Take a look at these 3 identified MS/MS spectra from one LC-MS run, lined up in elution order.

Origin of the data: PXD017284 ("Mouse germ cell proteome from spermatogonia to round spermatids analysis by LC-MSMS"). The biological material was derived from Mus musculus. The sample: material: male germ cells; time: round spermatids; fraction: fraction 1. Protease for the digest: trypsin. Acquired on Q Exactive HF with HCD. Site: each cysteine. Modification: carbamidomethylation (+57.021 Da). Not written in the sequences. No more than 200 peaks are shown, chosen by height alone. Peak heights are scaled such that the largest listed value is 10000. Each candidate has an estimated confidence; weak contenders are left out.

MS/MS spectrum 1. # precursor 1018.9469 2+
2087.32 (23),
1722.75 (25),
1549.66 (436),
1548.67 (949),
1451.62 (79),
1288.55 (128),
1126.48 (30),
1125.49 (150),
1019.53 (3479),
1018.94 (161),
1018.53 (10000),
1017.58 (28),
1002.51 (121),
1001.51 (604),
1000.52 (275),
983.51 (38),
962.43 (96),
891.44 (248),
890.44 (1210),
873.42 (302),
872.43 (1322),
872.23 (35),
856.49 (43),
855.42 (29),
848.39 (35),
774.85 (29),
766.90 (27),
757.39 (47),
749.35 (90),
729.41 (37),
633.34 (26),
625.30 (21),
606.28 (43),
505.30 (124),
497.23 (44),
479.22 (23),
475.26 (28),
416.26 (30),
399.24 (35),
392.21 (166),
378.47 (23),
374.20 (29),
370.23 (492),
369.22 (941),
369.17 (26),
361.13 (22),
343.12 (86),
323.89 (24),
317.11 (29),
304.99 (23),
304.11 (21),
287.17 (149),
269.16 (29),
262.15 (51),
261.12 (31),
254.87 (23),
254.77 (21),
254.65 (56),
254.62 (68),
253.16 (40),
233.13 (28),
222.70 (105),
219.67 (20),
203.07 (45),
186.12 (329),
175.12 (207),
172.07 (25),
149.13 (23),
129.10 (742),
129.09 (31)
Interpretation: SDTGKPYYYNNQSQESR
Estimated confidence: high, 99%
Monoisotopic mass: 2035.8872 Da
Precursor error: -3.9 ppm
Cleavages seen: 12 of 16
Residues the ladder does not order: S1-D2, N11-Q12, S13-E15
Labelled peaks:
| m/z | ion |
|---|---|
| 175.12 | y1+ |
| 262.15 | y2+ |
| 606.28 | y5+ |
| 848.39 | y7+ |
| 962.43 | y8+ |
| 1125.49 | y9+ |
| 1288.55 | y10+ |
| 1451.62 | y11+ |
| 1548.67 | y12+ |
| 774.85 | y12++ |
| 203.07 | b2+ |
| 304.11 | b3+ |
| 361.13 | b4+ |
| 749.35 | b7+ |
| 343.12 | b4-H2O+ |
| 269.16 | internal TGK-H2O |
| 287.17 | internal TGK |
| 1126.48 | y9+ isotope |
| 1549.66 | y12+ isotope |

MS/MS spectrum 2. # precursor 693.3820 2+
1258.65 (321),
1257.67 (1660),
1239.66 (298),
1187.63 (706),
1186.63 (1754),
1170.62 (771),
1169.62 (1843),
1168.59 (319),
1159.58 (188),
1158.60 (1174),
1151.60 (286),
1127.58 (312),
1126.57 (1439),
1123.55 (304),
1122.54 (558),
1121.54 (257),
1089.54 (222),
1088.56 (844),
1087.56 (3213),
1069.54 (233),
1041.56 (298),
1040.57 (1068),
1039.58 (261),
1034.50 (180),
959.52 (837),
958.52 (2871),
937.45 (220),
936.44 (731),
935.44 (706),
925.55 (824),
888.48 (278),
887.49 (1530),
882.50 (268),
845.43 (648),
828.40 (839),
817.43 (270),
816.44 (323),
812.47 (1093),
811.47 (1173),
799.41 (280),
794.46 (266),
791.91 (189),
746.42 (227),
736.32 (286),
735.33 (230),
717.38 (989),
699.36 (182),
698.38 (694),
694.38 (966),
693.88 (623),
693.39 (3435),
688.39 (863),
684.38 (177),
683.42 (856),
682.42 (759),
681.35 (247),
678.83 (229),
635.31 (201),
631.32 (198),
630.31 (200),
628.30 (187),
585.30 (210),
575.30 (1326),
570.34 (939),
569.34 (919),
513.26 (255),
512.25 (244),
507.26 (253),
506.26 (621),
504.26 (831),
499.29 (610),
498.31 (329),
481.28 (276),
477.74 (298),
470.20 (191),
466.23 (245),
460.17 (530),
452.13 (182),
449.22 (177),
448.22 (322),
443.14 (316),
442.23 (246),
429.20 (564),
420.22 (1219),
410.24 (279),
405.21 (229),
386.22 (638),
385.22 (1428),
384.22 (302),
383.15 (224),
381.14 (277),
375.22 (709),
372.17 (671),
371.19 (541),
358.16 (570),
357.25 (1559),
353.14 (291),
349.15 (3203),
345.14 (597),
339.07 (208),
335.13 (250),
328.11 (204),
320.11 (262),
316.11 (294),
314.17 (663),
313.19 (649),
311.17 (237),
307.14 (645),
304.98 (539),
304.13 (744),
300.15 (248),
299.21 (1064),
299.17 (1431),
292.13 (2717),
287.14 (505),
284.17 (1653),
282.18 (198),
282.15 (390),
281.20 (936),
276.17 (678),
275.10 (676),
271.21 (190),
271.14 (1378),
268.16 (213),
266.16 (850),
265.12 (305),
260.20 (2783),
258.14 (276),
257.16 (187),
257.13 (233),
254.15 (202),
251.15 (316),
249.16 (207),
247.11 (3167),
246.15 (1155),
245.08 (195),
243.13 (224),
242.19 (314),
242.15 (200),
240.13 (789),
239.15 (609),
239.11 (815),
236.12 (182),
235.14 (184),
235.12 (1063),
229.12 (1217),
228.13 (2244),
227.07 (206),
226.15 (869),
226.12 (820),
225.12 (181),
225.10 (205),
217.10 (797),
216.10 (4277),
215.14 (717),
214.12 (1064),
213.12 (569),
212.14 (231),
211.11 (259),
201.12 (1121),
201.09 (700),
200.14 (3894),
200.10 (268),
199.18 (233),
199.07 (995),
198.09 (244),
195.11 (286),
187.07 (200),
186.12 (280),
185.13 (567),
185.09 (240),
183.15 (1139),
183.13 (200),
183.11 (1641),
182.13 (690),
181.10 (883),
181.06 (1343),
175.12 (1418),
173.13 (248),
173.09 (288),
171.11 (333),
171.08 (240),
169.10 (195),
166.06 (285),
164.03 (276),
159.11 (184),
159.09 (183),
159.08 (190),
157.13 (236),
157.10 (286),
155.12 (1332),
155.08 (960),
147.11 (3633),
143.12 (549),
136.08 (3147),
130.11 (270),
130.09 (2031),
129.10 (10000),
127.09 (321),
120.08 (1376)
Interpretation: KAVEAAQLAEDLK
Estimated confidence: high, 99%
Monoisotopic mass: 1384.7562 Da
Precursor error: -4.9 ppm
Cleavages seen: 12 of 12
Residues the ladder does not order: none
Labelled peaks:
| m/z | ion |
|---|---|
| 147.11 | y1+ |
| 260.20 | y2+ |
| 375.22 | y3+ |
| 504.26 | y4+ |
| 575.30 | y5+ |
| 688.39 | y6+ |
| 816.44 | y7+ |
| 887.49 | y8+ |
| 958.52 | y9+ |
| 1087.56 | y10+ |
| 1186.63 | y11+ |
| 1257.67 | y12+ |
| 200.14 | b2+ |
| 299.21 | b3+ |
| 698.38 | b7+ |
| 882.50 | b9+ |
| 1126.57 | b11+ |
| 1239.66 | b12+ |
| 129.10 | y1-H2O+ |
| 130.09 | y1-NH3+ |
| 242.19 | y2-H2O+ |
| 799.41 | y7-NH3+ |
| 1069.54 | y10-H2O+ |
| 585.30 | y11-NH3++ |
| 182.13 | b2-H2O+ |
| 183.11 | b2-NH3+ |
| 281.20 | b3-H2O+ |
| 282.18 | b3-NH3+ |
| 410.24 | b4-H2O+ |
| 481.28 | b5-H2O+ |
| 681.35 | b7-NH3+ |
| 271.21 | a3+ |
| 684.38 | parent-H2O++ |
| 271.14 | internal AAQ |
| 300.15 | internal AVE |
| 313.19 | internal AQL |
| 314.17 | internal LAE |
| 316.11 | internal AED |
| 358.16 | internal EDL |
| 371.19 | internal AVEA |
| 384.22 | internal AAQL |
| 429.20 | internal LAED |
| 442.23 | internal QLAE |
| 130.11 | y1-H2O+ isotope |
| 888.48 | y8+ isotope |
| 959.52 | y9+ isotope |
| 1088.56 | y10+ isotope |
| 1127.58 | b11+ isotope |
| 1187.63 | y11+ isotope |
Probable co-eluting peptide: SQEDLEIALTHK/2 at m/z 692.36, with b2+ 216.10, y2+ 284.17, b3+ 345.14, y3+ 385.22, b4+ 460.17, y4+ 498.31, y6+ 682.42, y9+ 1039.58

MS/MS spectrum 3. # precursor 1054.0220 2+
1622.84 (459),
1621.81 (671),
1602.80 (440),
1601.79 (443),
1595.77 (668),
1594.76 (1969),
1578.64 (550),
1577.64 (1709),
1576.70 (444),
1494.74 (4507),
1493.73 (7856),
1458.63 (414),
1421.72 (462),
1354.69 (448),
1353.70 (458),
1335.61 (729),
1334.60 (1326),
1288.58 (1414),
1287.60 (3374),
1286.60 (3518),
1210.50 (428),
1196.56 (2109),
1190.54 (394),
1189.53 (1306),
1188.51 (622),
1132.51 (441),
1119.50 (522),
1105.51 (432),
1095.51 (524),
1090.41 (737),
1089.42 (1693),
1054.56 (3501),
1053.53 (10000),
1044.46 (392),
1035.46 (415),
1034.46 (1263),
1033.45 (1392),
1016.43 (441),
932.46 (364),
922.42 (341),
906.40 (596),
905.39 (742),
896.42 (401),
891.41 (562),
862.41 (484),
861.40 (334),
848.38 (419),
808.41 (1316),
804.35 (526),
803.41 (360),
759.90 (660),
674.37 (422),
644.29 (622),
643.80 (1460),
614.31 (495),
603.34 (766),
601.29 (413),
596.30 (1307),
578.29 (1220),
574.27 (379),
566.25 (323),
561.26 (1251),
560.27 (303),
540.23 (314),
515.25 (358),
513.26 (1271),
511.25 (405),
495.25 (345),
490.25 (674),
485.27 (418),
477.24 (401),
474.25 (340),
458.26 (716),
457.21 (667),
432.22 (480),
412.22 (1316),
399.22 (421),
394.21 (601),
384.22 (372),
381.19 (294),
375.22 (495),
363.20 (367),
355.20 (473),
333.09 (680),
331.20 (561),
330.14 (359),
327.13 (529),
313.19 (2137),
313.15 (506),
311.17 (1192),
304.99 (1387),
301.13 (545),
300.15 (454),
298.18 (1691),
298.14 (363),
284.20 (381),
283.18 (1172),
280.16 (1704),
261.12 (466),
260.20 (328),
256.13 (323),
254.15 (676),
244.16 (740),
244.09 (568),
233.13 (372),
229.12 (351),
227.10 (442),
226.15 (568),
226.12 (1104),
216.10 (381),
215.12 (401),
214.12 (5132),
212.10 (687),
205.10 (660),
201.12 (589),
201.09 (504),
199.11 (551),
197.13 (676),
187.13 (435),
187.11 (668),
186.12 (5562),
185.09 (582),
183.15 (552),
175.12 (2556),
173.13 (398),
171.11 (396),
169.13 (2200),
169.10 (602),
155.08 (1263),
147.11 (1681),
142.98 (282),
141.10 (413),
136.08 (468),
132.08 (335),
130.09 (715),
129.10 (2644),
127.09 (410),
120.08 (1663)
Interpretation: TTGGPVTPTVTYEEAIDLDK
Estimated confidence: fairly high, 90%
Monoisotopic mass: 2106.0368 Da
Precursor error: -3.5 ppm
Cleavages seen: 11 of 19
Residues the ladder does not order: T1-V6, P8-V10, L18-D19
Labelled peaks:
| m/z | ion |
|---|---|
| 147.11 | y1+ |
| 375.22 | y3+ |
| 490.25 | y4+ |
| 603.34 | y5+ |
| 674.37 | y6+ |
| 803.41 | y7+ |
| 932.46 | y8+ |
| 1095.51 | y9+ |
| 1196.56 | y10+ |
| 1493.73 | y13+ |
| 1594.76 | y14+ |
| 513.26 | b6+ |
| 614.31 | b7+ |
| 129.10 | y1-H2O+ |
| 130.09 | y1-NH3+ |
| 185.09 | b2-H2O+ |
| 495.25 | b6-H2O+ |
| 596.30 | b7-H2O+ |
| 485.27 | a6+ |
| 212.10 | internal GGP |
| 216.10 | internal TGG |
| 254.15 | internal GPV |
| 280.16 | internal PVT-H2O |
| 298.18 | internal PVT |
| 300.15 | internal TPT |
| 311.17 | internal GGPV |
| 313.15 | internal TGGP |
| 355.20 | internal GPVT |
| 399.22 | internal VTPT |
| 136.08 | imm(Y) |
| 1494.74 | y13+ isotope |
| 1595.77 | y14+ isotope |